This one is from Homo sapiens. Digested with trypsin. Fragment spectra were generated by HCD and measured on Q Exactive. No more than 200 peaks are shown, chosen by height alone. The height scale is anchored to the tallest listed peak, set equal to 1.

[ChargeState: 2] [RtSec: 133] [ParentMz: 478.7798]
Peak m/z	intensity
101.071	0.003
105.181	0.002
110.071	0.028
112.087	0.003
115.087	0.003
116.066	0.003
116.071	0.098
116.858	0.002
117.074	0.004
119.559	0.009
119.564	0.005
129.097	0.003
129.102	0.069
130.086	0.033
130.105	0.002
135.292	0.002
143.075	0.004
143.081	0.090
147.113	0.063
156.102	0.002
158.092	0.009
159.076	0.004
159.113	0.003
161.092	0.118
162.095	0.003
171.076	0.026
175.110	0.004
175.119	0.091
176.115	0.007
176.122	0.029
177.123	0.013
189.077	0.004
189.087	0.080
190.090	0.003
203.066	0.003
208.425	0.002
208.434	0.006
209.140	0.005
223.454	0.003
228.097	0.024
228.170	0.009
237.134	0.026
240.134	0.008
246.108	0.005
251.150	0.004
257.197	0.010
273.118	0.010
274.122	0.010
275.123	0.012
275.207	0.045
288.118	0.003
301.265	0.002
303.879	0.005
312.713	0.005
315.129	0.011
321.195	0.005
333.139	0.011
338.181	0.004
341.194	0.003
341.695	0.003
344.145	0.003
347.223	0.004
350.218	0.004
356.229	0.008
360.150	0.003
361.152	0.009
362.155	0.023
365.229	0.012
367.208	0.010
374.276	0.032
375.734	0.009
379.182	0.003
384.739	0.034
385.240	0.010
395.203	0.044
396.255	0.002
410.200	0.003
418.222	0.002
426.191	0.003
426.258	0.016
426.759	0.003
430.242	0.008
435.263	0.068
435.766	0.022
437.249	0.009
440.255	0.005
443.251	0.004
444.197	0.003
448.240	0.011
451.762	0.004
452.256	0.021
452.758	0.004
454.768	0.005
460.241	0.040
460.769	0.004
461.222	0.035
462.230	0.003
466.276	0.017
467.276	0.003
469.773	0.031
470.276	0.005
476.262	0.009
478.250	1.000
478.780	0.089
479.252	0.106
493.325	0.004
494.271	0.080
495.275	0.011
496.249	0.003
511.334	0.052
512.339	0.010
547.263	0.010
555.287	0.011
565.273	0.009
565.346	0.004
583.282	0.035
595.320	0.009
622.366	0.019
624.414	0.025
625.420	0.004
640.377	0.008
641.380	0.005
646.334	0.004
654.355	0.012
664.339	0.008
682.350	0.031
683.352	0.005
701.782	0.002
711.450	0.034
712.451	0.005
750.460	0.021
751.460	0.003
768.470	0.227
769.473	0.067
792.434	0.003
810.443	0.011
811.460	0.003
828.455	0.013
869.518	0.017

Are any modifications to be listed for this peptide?
No modifications to list.

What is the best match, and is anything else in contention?
STGSIHVKK - 99%

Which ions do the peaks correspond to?
147.11  y1+
275.21  y2+
374.28  y3+
511.33  y4+
624.41  y5+
312.71  y5++
711.45  y6+
356.23  y6++
768.47  y7+
384.74  y7++
869.52  y8+
435.26  y8++
189.09  b2+
246.11  b3+
333.14  b4+
583.28  b6+
682.35  b7+
810.44  b8+
129.10  y1-H2O+
130.09  y1-NH3+
257.20  y2-H2O+
493.33  y4-H2O+
347.22  y6-H2O++
750.46  y7-H2O+
375.73  y7-H2O++
426.26  y8-H2O++
171.08  b2-H2O+
228.10  b3-H2O+
315.13  b4-H2O+
565.27  b6-H2O+
664.34  b7-H2O+
792.43  b8-H2O+
161.09  a2+
555.29  a6+
654.36  a7+
469.77  parent-H2O++
478.78  parent++
159.08  TG internal
209.14  HV-CO internal
228.17  VK internal
237.13  HV internal
251.15  IH internal
338.18  SIH internal
350.22  IHV internal
365.23  HVK internal
395.20  GSIH internal
437.25  SIHV internal
110.07  imm H
130.11  y1-H2O+ isotope
162.10  a2+ isotope
190.09  b2+ isotope
385.24  y7++ isotope
426.76  y8-H2O++ isotope
435.77  y8++ isotope
470.28  parent-H2O++ isotope
512.34  y4+ isotope
625.42  y5+ isotope
683.35  b7+ isotope
712.45  y6+ isotope
751.46  y7-H2O+ isotope
769.47  y7+ isotope